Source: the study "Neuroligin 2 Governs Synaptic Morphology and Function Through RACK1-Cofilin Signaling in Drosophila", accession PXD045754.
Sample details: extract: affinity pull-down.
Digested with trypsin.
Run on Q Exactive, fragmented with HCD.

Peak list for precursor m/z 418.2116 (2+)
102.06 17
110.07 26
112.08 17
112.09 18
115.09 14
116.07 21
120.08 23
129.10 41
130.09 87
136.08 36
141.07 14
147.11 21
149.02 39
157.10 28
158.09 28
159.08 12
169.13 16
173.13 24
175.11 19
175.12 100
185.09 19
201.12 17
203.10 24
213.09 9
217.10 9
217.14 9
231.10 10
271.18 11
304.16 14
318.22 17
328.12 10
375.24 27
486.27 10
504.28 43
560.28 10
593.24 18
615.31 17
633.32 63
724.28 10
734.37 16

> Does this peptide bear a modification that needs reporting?
Nope.

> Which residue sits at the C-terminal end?
Arginine [R].

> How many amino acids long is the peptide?
7 residues.

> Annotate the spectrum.
y1 175.12; y3 375.24; y4 504.28; y5 633.32; y6 734.37; b2 203.10; y1-NH3 158.09; y2-NH3 271.18; y5-H2O 615.31; b2-H2O 185.09; a2 175.11; imm(E) 102.06; imm(R-NH3) 112.09

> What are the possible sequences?
* TTEESLR [99%]

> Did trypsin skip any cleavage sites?
It has none.

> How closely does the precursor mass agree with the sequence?
Computed m/z 418.2114, giving +0.4 ppm error.